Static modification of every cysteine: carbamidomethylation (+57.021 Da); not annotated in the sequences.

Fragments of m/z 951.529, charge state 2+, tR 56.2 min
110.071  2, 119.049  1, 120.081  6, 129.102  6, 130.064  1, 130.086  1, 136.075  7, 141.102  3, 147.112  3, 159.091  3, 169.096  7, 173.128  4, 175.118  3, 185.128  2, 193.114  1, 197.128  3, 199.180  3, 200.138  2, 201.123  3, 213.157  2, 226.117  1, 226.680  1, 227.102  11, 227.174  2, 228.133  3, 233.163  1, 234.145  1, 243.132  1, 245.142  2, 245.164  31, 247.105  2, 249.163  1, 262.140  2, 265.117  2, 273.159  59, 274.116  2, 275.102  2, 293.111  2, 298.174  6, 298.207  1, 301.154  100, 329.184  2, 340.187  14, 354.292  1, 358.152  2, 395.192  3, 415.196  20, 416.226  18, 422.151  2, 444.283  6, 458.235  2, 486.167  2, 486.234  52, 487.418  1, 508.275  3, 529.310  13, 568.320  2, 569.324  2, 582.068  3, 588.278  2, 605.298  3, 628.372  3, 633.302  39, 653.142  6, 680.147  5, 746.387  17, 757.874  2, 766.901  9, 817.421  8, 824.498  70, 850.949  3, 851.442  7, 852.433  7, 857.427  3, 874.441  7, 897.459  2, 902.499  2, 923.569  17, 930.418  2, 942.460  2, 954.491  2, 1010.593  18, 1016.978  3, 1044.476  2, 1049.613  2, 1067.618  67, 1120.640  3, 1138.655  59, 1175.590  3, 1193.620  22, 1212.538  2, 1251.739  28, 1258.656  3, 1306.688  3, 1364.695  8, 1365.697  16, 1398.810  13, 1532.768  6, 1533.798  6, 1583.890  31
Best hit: [+42.0106]-LYNAFLAGSVPVVLGPSR
Estimated confidence: very high
Calculated mass: 1901.0411 Da | Share of listed intensity explained: 64% | Bonds covered: 13 of 17 | Protein: 4-galactosyl-N-acetylglucosaminide 3-alpha-L-fucosyltransferase 9 (FUT9, Q9Y231) | Residues: 257-274 | Organism: Homo sapiens | Order not fixed by the main ion series: L1-Y2, N3-A4, G15-S17
Annotated peaks:
ion	m/z
b2-H2O	301.154
y8	824.498
y11	1067.618
y12	1138.655
b4-H2O	486.234
b5-H2O	633.302
y16	1583.890
y13	1251.739
b3-H2O	415.196
y10	1010.593
y4	416.226
b6-H2O	746.387
y9	923.569
y5	529.310
y14	1398.810
b7-H2O	817.421
b8-H2O	874.441
immonium Y	136.075
immonium F	120.081
y6	628.372
b11	1175.590
int. VP	197.128
y12-H2O	1120.640
y1	175.118
y11-H2O	1049.613
int. LA	185.128
int. LAGS	329.184

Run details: The sample was prepared from Homo sapiens. The proteins had been digested by trypsin. The data were collected using HCD fragmentation.